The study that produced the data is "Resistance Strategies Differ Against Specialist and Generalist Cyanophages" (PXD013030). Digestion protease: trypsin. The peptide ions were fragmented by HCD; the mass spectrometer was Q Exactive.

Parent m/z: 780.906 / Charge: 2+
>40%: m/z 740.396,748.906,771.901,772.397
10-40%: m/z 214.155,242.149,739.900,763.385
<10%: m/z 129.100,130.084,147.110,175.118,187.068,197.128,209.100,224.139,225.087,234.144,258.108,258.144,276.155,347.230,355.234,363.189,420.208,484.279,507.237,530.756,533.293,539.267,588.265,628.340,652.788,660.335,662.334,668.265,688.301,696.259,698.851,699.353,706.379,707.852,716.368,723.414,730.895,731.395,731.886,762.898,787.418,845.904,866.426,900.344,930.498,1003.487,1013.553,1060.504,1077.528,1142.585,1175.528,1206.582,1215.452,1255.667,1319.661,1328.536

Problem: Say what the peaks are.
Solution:
147.11	y1
276.16	y2
363.19	y3
420.21	y4
507.24	y5
930.50	y9
1077.53	y10
539.27	y10^2
1206.58	y11
1319.66	y12
660.34	y12^2
242.15	b2
355.23	b3
484.28	b4
787.42	b6
707.85	b13^2
130.08	y1-NH3
258.14	y2-H2O
1060.50	y10-NH3
530.76	y10-NH3^2
1142.59	y11-CH4SO
1255.67	y12-CH4SO
224.14	b2-H2O
723.41	b6-CH4SO
698.85	b13-H2O^2
699.35	b13-NH3^2
214.16	a2
748.91	precursor-CH4SO^2
771.90	precursor-H2O^2
772.40	precursor-NH3^2

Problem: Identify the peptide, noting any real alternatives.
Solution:
  QLLEM[+15.9949]RPGLSGSEK 99%

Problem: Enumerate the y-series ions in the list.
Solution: y1, y2, y3, y4, y5, y9, y10, y11 and y12.

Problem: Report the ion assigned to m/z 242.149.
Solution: The signal at m/z 242.149 is annotated b2: the first 2 residues (QL), charge 1+.